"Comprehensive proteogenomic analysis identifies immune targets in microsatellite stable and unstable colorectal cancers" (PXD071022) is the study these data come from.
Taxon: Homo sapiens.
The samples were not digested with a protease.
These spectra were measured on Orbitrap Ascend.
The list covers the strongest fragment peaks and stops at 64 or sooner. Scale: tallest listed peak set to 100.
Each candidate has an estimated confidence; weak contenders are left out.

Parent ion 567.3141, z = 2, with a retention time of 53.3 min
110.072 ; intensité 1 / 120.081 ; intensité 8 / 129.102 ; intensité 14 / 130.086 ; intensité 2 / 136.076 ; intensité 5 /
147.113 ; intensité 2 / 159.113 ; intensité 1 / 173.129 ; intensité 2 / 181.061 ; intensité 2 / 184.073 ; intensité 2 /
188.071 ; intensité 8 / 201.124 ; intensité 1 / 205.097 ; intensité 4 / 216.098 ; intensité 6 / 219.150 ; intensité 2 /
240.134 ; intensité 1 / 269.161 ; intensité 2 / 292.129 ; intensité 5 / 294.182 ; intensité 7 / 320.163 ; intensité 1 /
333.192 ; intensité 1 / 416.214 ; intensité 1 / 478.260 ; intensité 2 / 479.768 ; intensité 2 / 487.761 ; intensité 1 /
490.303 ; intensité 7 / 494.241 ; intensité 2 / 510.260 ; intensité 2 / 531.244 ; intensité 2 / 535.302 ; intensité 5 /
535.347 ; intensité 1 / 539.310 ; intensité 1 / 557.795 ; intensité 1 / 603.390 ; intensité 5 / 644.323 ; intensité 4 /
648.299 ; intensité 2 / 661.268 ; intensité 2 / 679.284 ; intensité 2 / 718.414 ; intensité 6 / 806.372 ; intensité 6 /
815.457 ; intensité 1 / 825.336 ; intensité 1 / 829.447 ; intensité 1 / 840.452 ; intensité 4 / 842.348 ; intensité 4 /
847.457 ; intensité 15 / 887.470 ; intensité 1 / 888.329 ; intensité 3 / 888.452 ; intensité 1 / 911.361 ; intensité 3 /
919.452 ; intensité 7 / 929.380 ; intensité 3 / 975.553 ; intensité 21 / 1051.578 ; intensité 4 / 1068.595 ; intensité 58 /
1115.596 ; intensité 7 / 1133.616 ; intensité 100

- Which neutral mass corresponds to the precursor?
  1132.614 Da, found by subtracting 1.00728 from the m/z and multiplying the difference by 2.

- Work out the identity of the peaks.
  y_1 +K at 147.113, y_2 +F at 294.182, y_4 +PV at 490.303, y_5 +I at 603.390, y_6 +D at 718.414, y_7 +E at 847.457, y_8 +K at 975.553, b_4 at 416.214, b_5 +D at 531.244, b_6 +I at 644.323, b_8 +PV at 840.452, y_1-18 at 129.102, y_1-17 at 130.086, y_7-18 at 829.447, y_8-17^2+ at 479.768, b_3-18 at 269.161, p at 1133.616, Imm-F at 120.081

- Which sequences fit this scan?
  GTKEDIPVFK, 99%

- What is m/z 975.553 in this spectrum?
  The peak at m/z 975.553 is y_8: the last 8 residues (KEDIPVFK), charge 1+.

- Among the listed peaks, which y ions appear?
  y1, y2, y4, y5, y6, y7 and y8.

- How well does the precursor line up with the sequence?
  Referenced to the computed m/z of 567.3137, the error is +0.7 ppm.